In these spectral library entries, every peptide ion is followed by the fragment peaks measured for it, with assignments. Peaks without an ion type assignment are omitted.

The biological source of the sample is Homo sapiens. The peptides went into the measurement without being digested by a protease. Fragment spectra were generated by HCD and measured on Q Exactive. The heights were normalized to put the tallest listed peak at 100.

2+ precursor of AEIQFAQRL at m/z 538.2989
84.045=9 = imm E-H2O
86.097=100 = imm L/I
101.071=6 = imm Q
102.055=13 = imm E
120.081=11 = imm F
132.102=28 = y1
173.092=18 = a2
201.087=36 = b2
215.139=4 = int(EI-CO)
225.124=4 = int(EI-H2O)
242.150=14 = int(IQ)
243.134=21 = int(EI)
288.203=4 = y2
314.171=5 = b3
399.233=3 = y3-NH3
416.265=5 = y3
487.299=17 = y4
634.367=39 = y5
762.426=30 = y6
875.513=13 = y7
P(correct): 99%

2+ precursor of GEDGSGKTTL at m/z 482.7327
74.061=10 = imm T
84.045=8 = imm E-H2O
84.081=9 = imm K-NH3
86.097=42 = imm L/I
102.055=17 = imm E
132.102=42 = y1
145.060=4 = int(GS)
159.076=96 = a2
173.056=4 = int(DG)
186.124=12 = int(GK)
187.071=100 = b2
203.103=6 = int(TT)
217.082=5 = int(ED-CO)
233.149=11 = y2
245.077=4 = int(ED)
284.088=6 = b3-H2O
302.098=18 = b3
330.176=4 = int(GSGK)
380.695=5 = y8-H2O++
462.292=4 = y4
473.728=7 = prec-H2O++
519.314=22 = y5
606.346=14 = y6
631.263=4 = b7
645.357=4 = y7-H2O
663.367=31 = y7
732.312=6 = b8
760.384=11 = y8-H2O
778.393=58 = y8
815.355=7 = b9-H2O
833.363=9 = b9
P(correct): 99%

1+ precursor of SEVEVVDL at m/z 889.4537
72.081=19 = imm V
86.097=15 = imm L/I
132.102=4 = y1
189.087=3 = a2
199.144=8 = int(VV)
215.103=4 = int(VD)
217.082=31 = b2
229.118=34 = y2-H2O
247.129=10 = y2
314.170=5 = int(VVD)
316.149=40 = b3
328.187=33 = y3-H2O
346.197=5 = y3
417.197=9 = a4
427.183=27 = b4-H2O
427.253=6 = y4-H2O
443.213=6 = int(EVVD)
445.193=100 = b4
445.261=4 = y4
516.268=21 = a5
526.250=37 = b5-H2O
544.262=85 = b5
615.337=5 = a6
625.319=9 = b6-H2O
643.329=14 = b6
758.359=4 = b7
P(correct): 95%

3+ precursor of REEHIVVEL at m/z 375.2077
84.045=13 = imm E-H2O
86.097=100 = imm L/I
102.055=12 = imm E
110.072=3 = imm H
132.102=32 = y1
171.149=3 = int(VV-CO)
199.145=2 = int(VV)
201.123=2 = int(VE-CO)
229.117=2 = int(VE)
243.133=7 = y2-H2O
276.630=12 = b4++
333.171=33 = b5++
382.706=29 = b6++
432.240=7 = b7++
496.766=2 = b8++
552.252=33 = b4
637.346=2 = a5
665.336=10 = b5
764.403=6 = b6
P(correct): 99%

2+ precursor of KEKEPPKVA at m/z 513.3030
72.082=39 = imm V
84.045=22 = imm E-H2O
84.081=62 = imm K-NH3
101.108=7 = a1
102.055=15 = imm E
189.123=35 = y2
240.135=23 = b2-H2O
323.207=32 = int(PPK)
410.732=25 = b7-NH3++
419.245=54 = b7++
459.775=24 = b8-H2O++
460.269=28 = b8-NH3++
468.780=100 = b8++
497.275=12 = b4-H2O
504.797=23 = prec-NH3++
511.325=44 = y5
515.285=16 = b4
709.387=8 = b6
768.467=13 = y7
837.484=14 = b7
897.511=15 = y8
P(correct): 99%